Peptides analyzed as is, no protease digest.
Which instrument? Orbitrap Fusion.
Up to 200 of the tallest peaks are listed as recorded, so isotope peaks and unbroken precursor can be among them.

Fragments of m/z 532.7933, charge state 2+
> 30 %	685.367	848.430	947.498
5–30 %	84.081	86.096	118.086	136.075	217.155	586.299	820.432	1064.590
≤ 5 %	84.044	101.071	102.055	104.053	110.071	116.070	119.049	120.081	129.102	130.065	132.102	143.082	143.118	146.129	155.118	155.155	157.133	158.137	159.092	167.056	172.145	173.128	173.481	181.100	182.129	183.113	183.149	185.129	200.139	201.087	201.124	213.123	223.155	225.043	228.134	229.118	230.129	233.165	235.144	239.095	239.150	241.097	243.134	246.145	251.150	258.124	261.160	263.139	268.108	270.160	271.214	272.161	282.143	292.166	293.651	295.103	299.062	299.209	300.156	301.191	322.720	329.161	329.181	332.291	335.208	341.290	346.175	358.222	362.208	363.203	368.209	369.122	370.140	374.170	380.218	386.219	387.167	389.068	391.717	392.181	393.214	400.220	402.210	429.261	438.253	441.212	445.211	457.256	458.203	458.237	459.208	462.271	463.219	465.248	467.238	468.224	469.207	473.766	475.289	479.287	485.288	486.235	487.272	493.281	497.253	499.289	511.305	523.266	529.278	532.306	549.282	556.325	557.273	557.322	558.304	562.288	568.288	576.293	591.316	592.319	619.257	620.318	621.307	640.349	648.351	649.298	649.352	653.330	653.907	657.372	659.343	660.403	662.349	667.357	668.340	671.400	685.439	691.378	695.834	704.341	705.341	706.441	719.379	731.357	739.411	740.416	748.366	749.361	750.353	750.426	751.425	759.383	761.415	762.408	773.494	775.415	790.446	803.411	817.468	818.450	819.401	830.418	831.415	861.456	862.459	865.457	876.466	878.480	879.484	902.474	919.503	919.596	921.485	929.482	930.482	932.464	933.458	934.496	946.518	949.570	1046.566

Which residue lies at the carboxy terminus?
V (valine).

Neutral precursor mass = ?
1063.572 Da, obtained as 2 × (m/z − 1.00728).

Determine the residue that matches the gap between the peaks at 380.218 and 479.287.
The match is valine (V): gap 99.069, residue mass 99.068.

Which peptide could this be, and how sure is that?
KAWAEVYVV, 99%

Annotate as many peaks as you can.
imm E-H2O at 84.044 | imm K-NH3 at 84.081 | imm E at 102.055 | y(1) at 118.086 | imm Y at 136.075 | imm W at 159.092 | a(2) at 172.145 | b(2)-H2O at 182.129 | b(2)-NH3 at 183.113 | b(2) at 200.139 | int AE at 201.087 | int EV-CO at 201.124 | y(2) at 217.155 | int EV at 229.118 | int AW-CO at 230.129 | int VY-CO at 235.144 | int AW at 258.124 | int VY at 263.139 | int AEV-H2O at 282.143 | b(5)++ at 293.651 | int AEV at 300.156 | int AWA at 329.161 | a(3) at 358.222 | y(3)-H2O at 362.208 | b(3)-H2O at 368.209 | int EVY-H2O at 374.170 | y(3) at 380.218 | b(3) at 386.219 | int WAE at 387.167 | int EVY at 392.181 | a(4) at 429.261 | b(4) at 457.256 | int AWAE at 458.203 | int AWAE iso1 at 459.208 | int AEVY at 463.219 | b(8)-H2O++ at 465.248 | y(4) at 479.287 | int WAEV at 486.235 | a(5) at 558.304 | b(5)-H2O at 568.288 | b(5) at 586.299 | a(6) at 657.372 | b(6)-H2O at 667.357 | b(6)-NH3 at 668.340 | b(6) at 685.367 | a(7) at 820.432 | b(7)-H2O at 830.418 | b(7)-H2O iso1 at 831.415 | b(7) at 848.430 | a(8) at 919.503 | b(8)-H2O at 929.482 | b(8)-H2O iso1 at 930.482 | b(8) at 947.498

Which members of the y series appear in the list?
y1, y2, y3 and y4.

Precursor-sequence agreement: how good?
The calculated m/z is 532.7924, so the error is +1.7 ppm.